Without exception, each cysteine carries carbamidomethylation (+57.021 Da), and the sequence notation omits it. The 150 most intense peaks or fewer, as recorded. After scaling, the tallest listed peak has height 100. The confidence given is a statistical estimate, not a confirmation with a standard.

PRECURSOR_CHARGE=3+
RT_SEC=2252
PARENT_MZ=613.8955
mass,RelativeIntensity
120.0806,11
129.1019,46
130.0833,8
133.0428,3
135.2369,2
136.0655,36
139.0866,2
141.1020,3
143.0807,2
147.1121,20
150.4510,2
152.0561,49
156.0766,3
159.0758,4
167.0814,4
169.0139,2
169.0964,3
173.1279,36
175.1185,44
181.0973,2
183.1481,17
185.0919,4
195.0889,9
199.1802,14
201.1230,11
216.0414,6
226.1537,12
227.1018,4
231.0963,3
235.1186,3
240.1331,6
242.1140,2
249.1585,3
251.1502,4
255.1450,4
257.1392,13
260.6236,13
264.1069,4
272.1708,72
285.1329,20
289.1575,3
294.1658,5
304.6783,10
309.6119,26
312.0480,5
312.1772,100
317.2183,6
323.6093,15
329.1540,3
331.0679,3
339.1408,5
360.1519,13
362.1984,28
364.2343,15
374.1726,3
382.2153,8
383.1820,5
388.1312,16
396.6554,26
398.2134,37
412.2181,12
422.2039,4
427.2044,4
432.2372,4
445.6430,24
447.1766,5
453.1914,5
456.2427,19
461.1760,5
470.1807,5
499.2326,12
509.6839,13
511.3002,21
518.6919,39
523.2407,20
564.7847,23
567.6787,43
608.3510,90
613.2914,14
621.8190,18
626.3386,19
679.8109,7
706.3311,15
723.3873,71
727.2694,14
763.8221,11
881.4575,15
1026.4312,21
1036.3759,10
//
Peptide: HGS[+79.9663]FHEDEDPIGS[+79.9663]PR, 99%
Mods: phosphorylation on S3 and phosphorylation on S13; Molecular formula: C71H104N22O32P2; Monoisotopic mass: 1838.6662 Da; Mass error: -0.8 ppm; Bond coverage: 7 of 14; Source protein: Msx2-interacting protein (SPEN, Q96T58); Protein positions: 1266-1280; Taxon: Homo sapiens
Fragment matches: 175.1185: y1+ +R; 272.1708: y2+ +P; 706.3311: y6+; 195.0889: b2+ +HG; 323.6093: b5++ +S[+79.9663]FH; 388.1312: b6++ +E; 445.6430: b7++ +D; 567.6787: b9++ +ED; 255.1450: y2-NH3+; 398.2134: y4-H3PO4+; 511.3002: y5-H3PO4+; 608.3510: y6-H3PO4+; 304.6783: y6-H3PO4++; 264.1069: b3-H3PO4+; 339.1408: b6-H3PO4++; 396.6554: b7-H3PO4++; 461.1760: b8-H3PO4++; 1036.3759: b9-H3PO4+; 518.6919: b9-H3PO4++; 257.1392: internal FH-CO; 285.1329: internal FH; 120.0806: immonium F

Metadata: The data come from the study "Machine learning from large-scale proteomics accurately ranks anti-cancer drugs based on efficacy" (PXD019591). The sample originates from Homo sapiens. Conditions of this sample: material: cancer cell line. Proteins were cut into peptides with trypsin. The instrument used was Q Exactive Plus.